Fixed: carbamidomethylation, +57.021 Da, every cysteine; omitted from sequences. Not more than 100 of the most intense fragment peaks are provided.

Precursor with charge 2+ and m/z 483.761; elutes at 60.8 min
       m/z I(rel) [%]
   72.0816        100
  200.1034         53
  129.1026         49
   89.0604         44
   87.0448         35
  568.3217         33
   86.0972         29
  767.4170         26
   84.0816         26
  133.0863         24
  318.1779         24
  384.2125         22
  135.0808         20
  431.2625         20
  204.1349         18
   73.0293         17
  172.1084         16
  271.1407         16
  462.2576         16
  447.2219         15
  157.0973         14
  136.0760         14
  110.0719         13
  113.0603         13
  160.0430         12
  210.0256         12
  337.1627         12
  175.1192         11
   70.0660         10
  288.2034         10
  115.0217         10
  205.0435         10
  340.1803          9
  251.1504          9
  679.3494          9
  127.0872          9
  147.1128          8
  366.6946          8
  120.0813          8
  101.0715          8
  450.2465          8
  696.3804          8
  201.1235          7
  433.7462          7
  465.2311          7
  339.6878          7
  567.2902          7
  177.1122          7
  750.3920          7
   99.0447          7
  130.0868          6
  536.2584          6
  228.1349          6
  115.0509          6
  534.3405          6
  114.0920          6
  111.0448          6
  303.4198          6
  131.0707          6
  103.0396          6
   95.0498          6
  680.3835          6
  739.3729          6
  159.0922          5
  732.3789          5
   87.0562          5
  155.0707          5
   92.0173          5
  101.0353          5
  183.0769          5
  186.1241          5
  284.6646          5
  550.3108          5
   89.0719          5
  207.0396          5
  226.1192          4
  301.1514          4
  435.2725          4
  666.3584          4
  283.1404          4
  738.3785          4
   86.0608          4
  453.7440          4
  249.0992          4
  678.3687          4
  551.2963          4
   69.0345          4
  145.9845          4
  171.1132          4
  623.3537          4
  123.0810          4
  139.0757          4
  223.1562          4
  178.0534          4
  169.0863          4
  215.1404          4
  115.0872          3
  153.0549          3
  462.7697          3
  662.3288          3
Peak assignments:
72.0816	Imm-V
200.1034	b2
129.1026	y1-H2O
568.3217	y5
86.0972	Imm-L/I
767.4170	y7
84.0816	Imm-K-NH3
318.1779	y3
384.2125	y7²⁺
431.2625	y4
204.1349	y2
172.1084	a2
271.1407	b3
110.0719	Imm-H
337.1627	int AQH
340.1803	y6-NH3²⁺
251.1504	int HL
679.3494	y6-NH3
147.1128	y1
101.0715	Imm-Q
450.2465	int AQHL
696.3804	y6
433.7462	y8²⁺
750.3920	y7-NH3
130.0868	y1-NH3
536.2584	b5
228.1349	int LN
87.0562	Imm-N
101.0353	b1
186.1241	y2-H2O
284.6646	y5²⁺
301.1514	y3-NH3
551.2963	y5-NH3
171.1132	int VA
223.1562	int HL-CO
Matches:
- (+43.01)-GVAQHLNGK (90%)
Mods: carbamylation on the N-terminus | Formula: C40H67N15O13 | Matched intensity: 52% | Bond coverage: 8 of 8 | Source protein: Putative agmatinase 2 (speB, A0A0S4KUT0) | Location: 191-199 | Taxon: Candidatus Nitrospira | Residues the ladder does not order: none

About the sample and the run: The origin of the sample is Candidatus Nitrospira inopinata. Proteins were proteolysed with trypsin. Instrument: Q Exactive HF; fragmentation: HCD.